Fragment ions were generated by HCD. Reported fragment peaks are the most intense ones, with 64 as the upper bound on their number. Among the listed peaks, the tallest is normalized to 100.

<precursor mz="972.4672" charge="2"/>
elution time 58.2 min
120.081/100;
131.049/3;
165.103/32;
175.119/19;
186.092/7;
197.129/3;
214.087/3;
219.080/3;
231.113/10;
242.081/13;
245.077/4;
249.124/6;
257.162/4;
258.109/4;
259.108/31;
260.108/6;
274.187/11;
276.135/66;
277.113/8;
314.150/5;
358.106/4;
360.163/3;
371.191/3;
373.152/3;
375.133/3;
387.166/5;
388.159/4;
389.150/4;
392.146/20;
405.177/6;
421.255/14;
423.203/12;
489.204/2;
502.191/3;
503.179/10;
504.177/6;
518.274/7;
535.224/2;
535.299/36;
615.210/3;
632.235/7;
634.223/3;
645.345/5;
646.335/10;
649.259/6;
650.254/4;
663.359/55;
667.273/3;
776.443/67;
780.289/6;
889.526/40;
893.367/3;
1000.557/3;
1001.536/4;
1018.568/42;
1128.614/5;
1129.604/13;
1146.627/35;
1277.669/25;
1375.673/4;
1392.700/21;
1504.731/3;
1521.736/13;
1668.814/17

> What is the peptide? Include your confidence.
FQFEDMQEIIQNFVR
Confidence: 99%

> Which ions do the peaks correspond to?
immonium F = 120.081, y6 = 776.443, b2 = 276.135, y5 = 663.359, y8 = 1018.568, y7 = 889.526, y4 = 535.299, y9 = 1146.627, b2-17 = 259.108, y10 = 1277.669, y11 = 1392.700, FED internal = 392.146, y1 = 175.119, y13 = 1668.814, y3 = 421.255, y9-17 = 1129.604, y12 = 1521.736, b3 = 423.203, y2 = 274.187, y5-17 = 646.335, y4-17 = 518.274, MQ internal = 260.108, EDMQ internal = 504.177, QFE internal = 405.177, b5-18 = 649.259, QFE-18 internal = 387.166, y9-18 = 1128.614, y11-17 = 1375.673, QE internal = 258.109, y2-17 = 257.162, y8-17 = 1001.536, ED internal = 245.077, MQE internal = 389.150, b5 = 667.273, y8-18 = 1000.557, DMQ internal = 375.133, QEI internal = 371.191, b4-17 = 535.224

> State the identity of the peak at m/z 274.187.
The signal at m/z 274.187 corresponds to y2, namely the last 2 residues (VR), charge 1+.

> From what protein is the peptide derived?
Protein NDRG2 (NDRG2, Q9UN36), residues 83 to 97.

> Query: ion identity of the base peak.
Peak m/z 120.081 -> immonium F: the immonium ion of phenylalanine.